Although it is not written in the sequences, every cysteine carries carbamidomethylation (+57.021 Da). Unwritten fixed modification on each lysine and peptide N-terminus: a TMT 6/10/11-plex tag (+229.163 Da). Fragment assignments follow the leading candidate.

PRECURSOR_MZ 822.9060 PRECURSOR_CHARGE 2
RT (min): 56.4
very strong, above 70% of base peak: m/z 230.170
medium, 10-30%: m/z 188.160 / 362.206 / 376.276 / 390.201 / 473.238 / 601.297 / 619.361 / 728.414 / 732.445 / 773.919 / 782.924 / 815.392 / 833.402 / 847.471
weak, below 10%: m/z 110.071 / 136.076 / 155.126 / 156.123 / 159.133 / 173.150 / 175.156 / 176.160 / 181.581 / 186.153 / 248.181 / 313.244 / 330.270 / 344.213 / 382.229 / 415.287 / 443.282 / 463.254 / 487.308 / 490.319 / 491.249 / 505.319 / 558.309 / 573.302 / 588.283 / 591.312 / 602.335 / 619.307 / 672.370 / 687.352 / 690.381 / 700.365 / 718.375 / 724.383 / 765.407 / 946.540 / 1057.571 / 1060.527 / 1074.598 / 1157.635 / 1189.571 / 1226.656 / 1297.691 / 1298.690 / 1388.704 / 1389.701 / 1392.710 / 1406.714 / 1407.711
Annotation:
* 376.276 = y1
* 505.319 = y2
* 619.361 = y3
* 732.445 = y4
* 847.471 = y5
* 946.540 = y6
* 1074.598 = y7
* 390.201 = b1
* 487.308 = y2-H2O
* 602.335 = y3-NH3
* 1057.571 = y7-NH3
* 1157.635 = y8-H3PO4
* 619.307 = y8-H2O 2+
* 473.238 = b2-H3PO4
* 601.297 = b3-H3PO4
* 700.365 = b4-H3PO4
* 815.392 = b5-H3PO4
* 362.206 = a1
* 773.919 = prec-H3PO4 2+
* 230.170 = intact tag
ID: CT[Phospho]QVDINEK - 99%
Mods: phosphorylation on T2
Mass error: -1.3 ppm
Bond coverage: 8 of 8
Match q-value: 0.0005
Stretches of unproven order: none

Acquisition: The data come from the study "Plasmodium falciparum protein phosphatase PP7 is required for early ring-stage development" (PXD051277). organism=Plasmodium falciparum 3D7. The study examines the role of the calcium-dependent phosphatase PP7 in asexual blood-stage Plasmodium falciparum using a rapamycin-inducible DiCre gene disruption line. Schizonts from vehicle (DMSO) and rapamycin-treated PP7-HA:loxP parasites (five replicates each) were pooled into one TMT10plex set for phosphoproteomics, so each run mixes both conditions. Experimental condition: strain: 3D7 DiCre PP7-HA:loxP; material: schizonts (saponin-lysed parasite pellet); medium: RPMI 1640 with Albumax II in human erythrocytes; extract: SMOAC phosphopeptide enrichment, basic reversed-phase fractionation; tmt channels: vehicle (DMSO) vs rapamycin-induced PP7 disruption, 5 each; fraction: fraction 4. For digestion, trypsin was used. Instrument: Orbitrap Eclipse; fragmentation: HCD.